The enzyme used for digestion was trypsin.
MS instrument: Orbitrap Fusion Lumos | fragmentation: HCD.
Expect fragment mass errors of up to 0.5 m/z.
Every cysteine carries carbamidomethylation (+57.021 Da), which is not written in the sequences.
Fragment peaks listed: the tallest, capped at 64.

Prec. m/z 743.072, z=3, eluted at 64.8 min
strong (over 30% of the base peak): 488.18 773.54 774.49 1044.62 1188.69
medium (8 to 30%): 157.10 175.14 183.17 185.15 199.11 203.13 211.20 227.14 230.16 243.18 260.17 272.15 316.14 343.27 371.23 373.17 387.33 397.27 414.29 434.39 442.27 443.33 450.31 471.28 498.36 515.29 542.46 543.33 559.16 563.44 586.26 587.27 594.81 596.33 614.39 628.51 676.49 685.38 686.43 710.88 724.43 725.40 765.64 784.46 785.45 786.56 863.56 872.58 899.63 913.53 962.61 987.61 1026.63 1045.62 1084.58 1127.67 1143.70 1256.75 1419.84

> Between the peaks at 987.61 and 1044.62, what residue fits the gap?
With a residue mass of 57.02, glycine (G) matches the gap of 57.01.

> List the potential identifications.
VGDVTAAAVTQAVGDVPLISTSR
Certainty: 99%

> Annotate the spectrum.
y1 at 175.14, y4 at 450.31, y5 at 563.44, y6 at 676.49, y7 at 773.54, y7++ at 387.33, y8 at 872.58, y9 at 987.61, y10 at 1044.62, y11 at 1143.70, b2 at 157.10, b3 at 272.15, b4 at 371.23, b7 at 614.39, b8 at 685.38, b9 at 784.46, b12 at 1084.58, y10-H2O at 1026.63, b7-H2O at 596.33, b11-H2O++ at 498.36, a6 at 515.29, a4 or b8++ at 343.27, b8 isotope at 686.43, y7 isotope at 774.49, y10 isotope at 1045.62